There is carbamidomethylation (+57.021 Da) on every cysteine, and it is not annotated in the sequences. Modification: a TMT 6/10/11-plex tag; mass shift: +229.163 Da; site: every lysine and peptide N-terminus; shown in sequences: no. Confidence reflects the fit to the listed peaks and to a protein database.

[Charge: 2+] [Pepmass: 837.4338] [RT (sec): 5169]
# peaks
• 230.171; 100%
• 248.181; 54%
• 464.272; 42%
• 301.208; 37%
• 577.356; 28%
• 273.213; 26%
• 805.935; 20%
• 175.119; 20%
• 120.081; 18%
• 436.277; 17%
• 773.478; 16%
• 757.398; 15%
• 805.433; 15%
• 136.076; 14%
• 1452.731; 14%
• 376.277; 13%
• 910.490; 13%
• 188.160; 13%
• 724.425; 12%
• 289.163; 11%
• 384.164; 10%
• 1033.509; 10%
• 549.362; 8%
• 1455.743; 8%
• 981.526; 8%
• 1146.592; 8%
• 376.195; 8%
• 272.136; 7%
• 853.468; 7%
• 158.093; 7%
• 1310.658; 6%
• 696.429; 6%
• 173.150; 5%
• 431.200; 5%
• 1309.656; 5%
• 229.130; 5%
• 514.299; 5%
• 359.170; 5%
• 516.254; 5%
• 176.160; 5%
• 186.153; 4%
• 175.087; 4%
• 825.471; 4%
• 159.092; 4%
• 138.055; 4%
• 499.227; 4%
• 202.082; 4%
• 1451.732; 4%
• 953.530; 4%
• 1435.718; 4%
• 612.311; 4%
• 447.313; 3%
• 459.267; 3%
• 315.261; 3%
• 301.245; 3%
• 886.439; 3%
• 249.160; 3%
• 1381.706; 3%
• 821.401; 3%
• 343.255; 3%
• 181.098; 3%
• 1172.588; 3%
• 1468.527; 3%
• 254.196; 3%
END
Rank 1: AYIFEGALGM[Oxidation]SNR
Probability correct: 99%
Mods: oxidation on M10; Error: +5.1 ppm; From protein: Vacuolar ATPase assembly integral membrane protein Vma21 (Vma21, Q78T54); Protein positions: 50-62; Observed mass: 1672.853 Da
Fragment matches:
mz,ion
120.081,imm(F)
136.076,imm(Y)
158.093,y1-NH3
175.119,y1
202.082,internal SN
230.171,cleaved tag
272.136,y2-NH3
273.213,a1
289.163,y2
301.208,b1
359.170,y3-NH3
376.195,y3
436.277,a2
464.272,b2
516.254,y5-CH4SO
549.362,a3
577.356,b3
696.429,a4
724.425,b4
757.398,y8-CH4SO
805.433,p-CH4SO 2+
805.935,p-CH4SO 2+ isotope
821.401,y8
825.471,a5
853.468,b5
886.439,y9-CH4SO
910.490,b6
953.530,a7
981.526,b7
1033.509,y10-CH4SO
1146.592,y11-CH4SO
1309.656,y12-CH4SO
1310.658,y12-CH4SO isotope

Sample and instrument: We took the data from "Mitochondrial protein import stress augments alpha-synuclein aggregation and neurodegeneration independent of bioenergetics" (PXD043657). Sample species: Mus musculus. Sample conditions: material: spinal cord, Triton X-100 insoluble fraction; extract: 0.5% Triton X-100 insoluble fraction. The proteins had been digested by trypsin. Measured on Orbitrap Fusion Lumos.